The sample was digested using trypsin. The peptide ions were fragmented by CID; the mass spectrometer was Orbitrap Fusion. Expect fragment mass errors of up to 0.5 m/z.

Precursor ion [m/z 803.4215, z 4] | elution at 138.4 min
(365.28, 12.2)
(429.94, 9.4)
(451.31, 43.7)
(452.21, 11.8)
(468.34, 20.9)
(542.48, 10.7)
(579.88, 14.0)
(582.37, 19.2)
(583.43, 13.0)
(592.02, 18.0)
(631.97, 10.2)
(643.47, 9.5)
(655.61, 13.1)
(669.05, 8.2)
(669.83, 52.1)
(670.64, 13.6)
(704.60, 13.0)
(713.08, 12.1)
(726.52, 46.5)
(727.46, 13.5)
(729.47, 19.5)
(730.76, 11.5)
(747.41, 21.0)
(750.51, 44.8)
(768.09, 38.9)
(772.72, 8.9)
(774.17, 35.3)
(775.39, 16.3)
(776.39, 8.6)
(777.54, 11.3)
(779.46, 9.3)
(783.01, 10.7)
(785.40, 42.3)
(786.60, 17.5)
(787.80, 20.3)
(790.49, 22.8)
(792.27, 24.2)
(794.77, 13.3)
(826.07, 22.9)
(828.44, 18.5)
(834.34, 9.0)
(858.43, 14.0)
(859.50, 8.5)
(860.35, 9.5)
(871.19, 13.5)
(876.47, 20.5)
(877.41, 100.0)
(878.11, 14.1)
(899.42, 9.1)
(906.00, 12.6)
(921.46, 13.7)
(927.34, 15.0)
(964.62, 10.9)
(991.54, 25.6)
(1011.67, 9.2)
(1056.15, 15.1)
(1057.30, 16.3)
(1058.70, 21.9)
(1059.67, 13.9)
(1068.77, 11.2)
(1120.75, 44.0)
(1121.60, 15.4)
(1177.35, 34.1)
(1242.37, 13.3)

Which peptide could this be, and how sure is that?
[TMTpro]-QITEEDLEGK[TMTpro]TEEEIEM[Oxidation]MK[TMTpro] (very likely); alternatively [TMTpro]-QITEEDLEGK[TMTpro]TEEEIEMM[Oxidation]K[TMTpro] (long shot)

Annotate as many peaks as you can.
- 365.28: y3++
- 429.94: y4++
- 451.31: y1
- 452.21: y1 iso1
- 582.37: y2
- 729.47: y3
- 730.76: y9++
- 858.43: y4
- 859.50: y4 iso1
- 876.47: b10++
- 991.54: b12++
- 1056.15: b13++
- 1120.75: b14++
- 1177.35: b15++

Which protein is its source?
U4/U6.U5 small nuclear ribonucleoprotein 27 kDa protein (SNRNP27, Q8WVK2), residues 87 to 105.

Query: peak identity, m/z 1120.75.
The signal at m/z 1120.75 is annotated b14++: the first 14 residues (QITEEDLEGKTEEE), charge 2+.